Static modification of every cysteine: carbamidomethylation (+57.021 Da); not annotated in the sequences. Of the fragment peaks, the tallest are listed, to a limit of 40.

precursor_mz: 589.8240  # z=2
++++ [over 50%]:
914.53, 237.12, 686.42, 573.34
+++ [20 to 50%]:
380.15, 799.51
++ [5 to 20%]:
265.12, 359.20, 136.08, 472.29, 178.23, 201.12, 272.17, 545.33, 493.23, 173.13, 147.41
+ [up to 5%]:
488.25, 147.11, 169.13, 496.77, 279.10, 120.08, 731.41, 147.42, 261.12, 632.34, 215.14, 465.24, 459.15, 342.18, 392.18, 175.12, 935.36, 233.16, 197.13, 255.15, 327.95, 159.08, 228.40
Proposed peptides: {"TYDILTISPR": 0.99}
PTMs: none; Precursor error: -0.7 ppm; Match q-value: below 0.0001; Neutral mass: 1177.633 Da
Peak assignments:
mz,ion
914.53,y8
237.12,a2
686.42,y6
573.34,y5
380.15,b3
799.51,y7
265.12,b2
359.20,y3
136.08,imm(Y)
472.29,y4
201.12,int IS
272.17,y2
493.23,b4
173.13,int IS-CO
279.10,int YD
215.14,int LT
465.24,a4
342.18,y3-NH3
392.18,int YDI
175.12,y1
197.13,int LT-H2O
255.15,y2-NH3

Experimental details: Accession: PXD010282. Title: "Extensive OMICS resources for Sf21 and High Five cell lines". The study covers Spodoptera frugiperda and Trichoplusia ni. Sample details: strain: High Five; material: cells; extract: tryptic peptides, high pH reversed-phase prefractionated; method: MaxQuant Andromeda peak list, HCD FTMS. The proteins underwent trypsin digestion. Peaks come from MaxQuant's processed lists, in which most multiply charged fragments are given as 1+.